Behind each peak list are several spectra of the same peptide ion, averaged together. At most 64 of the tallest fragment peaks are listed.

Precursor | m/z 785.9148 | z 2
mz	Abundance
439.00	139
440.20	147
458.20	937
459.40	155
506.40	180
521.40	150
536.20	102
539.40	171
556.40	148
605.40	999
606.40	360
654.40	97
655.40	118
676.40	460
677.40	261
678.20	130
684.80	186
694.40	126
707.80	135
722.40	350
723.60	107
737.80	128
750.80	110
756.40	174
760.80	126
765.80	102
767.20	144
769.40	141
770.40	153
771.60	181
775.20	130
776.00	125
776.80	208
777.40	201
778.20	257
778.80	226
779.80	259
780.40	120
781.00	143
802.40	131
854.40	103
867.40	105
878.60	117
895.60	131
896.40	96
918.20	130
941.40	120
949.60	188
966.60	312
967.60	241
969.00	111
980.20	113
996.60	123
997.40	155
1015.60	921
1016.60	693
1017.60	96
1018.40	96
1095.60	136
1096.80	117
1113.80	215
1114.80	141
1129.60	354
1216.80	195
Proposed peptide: IAAVSNPEIAFPGER
Confidence in the match: 99%
Molecular formula: C70H111N19O22 | Share of listed intensity explained: 50% | Backbone bonds with an ion: 6 of 14 | Protein's organism: Danio rerio
Interpreted peaks: {"458.20": "y(4)", "459.40": "y(4) iso1", "539.40": "b(6)-17", "556.40": "b(6)", "605.40": "y(5)", "606.40": "y(5) iso1", "676.40": "y(6)", "677.40": "y(6) iso1", "895.60": "b(9)", "896.40": "b(9) iso1", "949.60": "b(10)-17", "966.60": "b(10)", "967.60": "b(10) iso1", "1015.60": "y(9)", "1016.60": "y(9) iso1", "1095.60": "b(11)-18", "1129.60": "y(10)", "1216.80": "y(11)"}

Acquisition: Origin (species): Danio rerio. Fragment ions were generated by CID. Fragment m/z values are accurate only to about 0.5.